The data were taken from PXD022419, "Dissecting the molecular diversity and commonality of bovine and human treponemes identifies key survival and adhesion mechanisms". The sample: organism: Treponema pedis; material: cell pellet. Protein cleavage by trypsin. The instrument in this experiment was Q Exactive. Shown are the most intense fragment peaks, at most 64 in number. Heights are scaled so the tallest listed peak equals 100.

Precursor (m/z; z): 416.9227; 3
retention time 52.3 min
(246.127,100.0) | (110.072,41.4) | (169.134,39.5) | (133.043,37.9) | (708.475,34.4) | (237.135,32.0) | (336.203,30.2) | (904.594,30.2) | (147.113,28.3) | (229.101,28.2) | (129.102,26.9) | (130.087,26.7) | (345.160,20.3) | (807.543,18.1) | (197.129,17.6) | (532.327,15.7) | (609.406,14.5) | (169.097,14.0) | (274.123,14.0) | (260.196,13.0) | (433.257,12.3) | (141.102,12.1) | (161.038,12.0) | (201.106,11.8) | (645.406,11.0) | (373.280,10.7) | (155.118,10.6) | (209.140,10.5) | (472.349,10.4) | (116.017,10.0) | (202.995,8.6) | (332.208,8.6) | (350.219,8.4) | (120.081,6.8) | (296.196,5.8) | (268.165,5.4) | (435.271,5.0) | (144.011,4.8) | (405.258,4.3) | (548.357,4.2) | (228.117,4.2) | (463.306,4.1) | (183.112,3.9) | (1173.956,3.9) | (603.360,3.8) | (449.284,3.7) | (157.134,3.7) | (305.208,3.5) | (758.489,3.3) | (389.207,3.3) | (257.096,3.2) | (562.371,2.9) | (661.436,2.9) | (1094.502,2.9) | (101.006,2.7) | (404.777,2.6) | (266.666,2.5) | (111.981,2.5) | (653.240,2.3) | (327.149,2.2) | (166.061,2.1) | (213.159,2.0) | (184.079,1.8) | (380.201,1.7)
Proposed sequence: C[Carbamidomethyl]LAPVVHVILK
Estimated confidence: 0.50
Next best: C[Carbamidomethyl]LAPVVHVLLK, 0.50
The sequence fits with Ile and with Leu.
Precursor neutral mass: 1247.746 Da
Fragment matches under the best match:
147.113 y1 +K
260.196 y2 +L
373.280 y3 +I
472.349 y4 +V
609.406 y5 +H
305.208 y5²⁺
708.475 y6 +V
807.543 y7 +V
904.594 y8 +P
274.123 b2 +C[Carbamidomethyl]L
345.160 b3 +A
389.207 b7²⁺
129.102 y1-H2O
130.087 y1-NH3
327.149 b3-H2O
380.201 b7-H2O²⁺
133.043 a1
246.127 a2
141.102 int(AP-CO)
169.097 int(AP)
169.134 int(PV-CO)
197.129 int(PV)
209.140 int(VH-CO)
213.159 int(VI)
237.135 int(VH)
268.165 int(APV)
296.196 int(PVV)
336.203 int(VVH)
350.219 int(HVI)
433.257 int(PVVH)
435.271 int(VVHV)
449.284 int(VHVI)
463.306 int(HVIL)
532.327 int(PVVHV)
645.406 int(PVVHVI)
110.072 imm H